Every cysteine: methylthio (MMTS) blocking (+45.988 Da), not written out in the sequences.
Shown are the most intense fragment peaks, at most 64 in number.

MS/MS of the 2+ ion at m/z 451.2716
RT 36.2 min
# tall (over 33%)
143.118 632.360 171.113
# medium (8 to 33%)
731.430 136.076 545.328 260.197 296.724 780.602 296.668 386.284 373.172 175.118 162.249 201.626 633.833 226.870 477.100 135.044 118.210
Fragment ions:
* 143.118 = a2
* 171.113 = b2
* 260.197 = y2
* 373.172 = int. SN(+0.98)GI
* 545.328 = y5
* 632.360 = y6
* 731.430 = y7
Assignment: AVVSN(+0.98)GIIK
Estimated probability: 0.95
Modified residues: deamidation on N5 | Calculated mass: 900.5280 Da | Intensity explained: 62% | Source protein: Scavenger receptor cysteine-rich domain-containing protein DMBT1 (Dmbt1, Q60997) | Precursor neutral mass: 900.529 Da | Stretches of unproven order: A1-V2, N5-I7, I8-K9

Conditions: The sample was sourced from Mus musculus. For digestion, trypsin was used. The experiment used Q Exactive HF-X as its mass spectrometer.